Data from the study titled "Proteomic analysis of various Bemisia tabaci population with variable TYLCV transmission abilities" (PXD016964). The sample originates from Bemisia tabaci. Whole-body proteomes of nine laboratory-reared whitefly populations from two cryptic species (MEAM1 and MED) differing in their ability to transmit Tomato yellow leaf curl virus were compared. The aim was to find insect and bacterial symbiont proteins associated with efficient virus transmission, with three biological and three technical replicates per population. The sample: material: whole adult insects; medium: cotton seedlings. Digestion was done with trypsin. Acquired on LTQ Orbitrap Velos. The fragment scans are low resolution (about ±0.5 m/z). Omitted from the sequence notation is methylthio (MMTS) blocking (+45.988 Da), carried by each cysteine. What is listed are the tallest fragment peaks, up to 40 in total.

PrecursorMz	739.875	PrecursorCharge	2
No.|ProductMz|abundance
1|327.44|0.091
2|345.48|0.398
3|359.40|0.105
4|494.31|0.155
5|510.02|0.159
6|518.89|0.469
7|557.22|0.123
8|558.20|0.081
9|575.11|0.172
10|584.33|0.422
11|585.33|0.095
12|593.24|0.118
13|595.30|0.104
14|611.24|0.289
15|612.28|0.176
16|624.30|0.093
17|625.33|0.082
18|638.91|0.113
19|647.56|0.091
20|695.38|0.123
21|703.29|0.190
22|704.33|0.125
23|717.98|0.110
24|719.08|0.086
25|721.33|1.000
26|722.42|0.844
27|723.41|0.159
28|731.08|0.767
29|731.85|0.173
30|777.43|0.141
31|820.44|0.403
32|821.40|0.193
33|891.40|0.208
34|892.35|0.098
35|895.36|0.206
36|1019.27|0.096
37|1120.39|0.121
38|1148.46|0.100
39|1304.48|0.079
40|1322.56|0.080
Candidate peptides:
#1 GQQEQAPRPQPSR - very likely
Mods: none
Molecular formula: C60H99N23O21
Calculated mass: 1477.7386 Da
Bonds covered: 5 of 12
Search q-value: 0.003
From protein: Chitin-binding type-2 domain-containing protein (BEMITA_LOCUS8948, A0A9P0AEQ6)
Precursor neutral mass: 1477.735 Da
Peak labels: 518.89 (y_9++), 584.33 (y_5), 585.33 (y_5 13C), 624.30 (b_6-H2O), 647.56 (y_11++), 721.33 (b_7-H2O), 731.08 (p-H2O++), 820.44 (y_7-NH3), 821.40 (y_7-NH3 13C), 891.40 (y_8-NH3), 892.35 (y_8-NH3 13C), 895.36 (b_8), 1120.39 (b_10), 1148.46 (y_10-NH3), 1304.48 (b_12)